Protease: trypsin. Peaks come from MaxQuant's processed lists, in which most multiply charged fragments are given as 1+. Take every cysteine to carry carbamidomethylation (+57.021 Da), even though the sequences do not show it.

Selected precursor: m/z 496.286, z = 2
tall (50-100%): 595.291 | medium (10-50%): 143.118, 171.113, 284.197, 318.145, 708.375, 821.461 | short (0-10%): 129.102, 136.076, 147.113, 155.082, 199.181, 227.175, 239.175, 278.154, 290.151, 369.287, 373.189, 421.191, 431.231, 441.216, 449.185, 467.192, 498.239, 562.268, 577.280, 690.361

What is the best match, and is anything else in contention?
1. GLLIPGYMK	0.99

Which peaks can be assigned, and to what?
y1-H2O+ 129.102
immonium Y 136.076
a2+ 143.118
y1+ 147.113
internal PG 155.082
b2+ 171.113
internal LL-CO 199.181
internal LL 227.175
y2+ 278.154
b3+ 284.197
internal PGY 318.145
internal IPGY 431.231
y3+ 441.216
internal PGYM 449.185
y4+ 498.239
y5+ 595.291
y6+ 708.375
y7+ 821.461

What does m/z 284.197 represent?
At m/z 284.197 the ion is b3+, which denotes the first 3 residues (GLL), charge 1+.

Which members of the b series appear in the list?
b2 and b3.

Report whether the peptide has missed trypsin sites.
None were missed.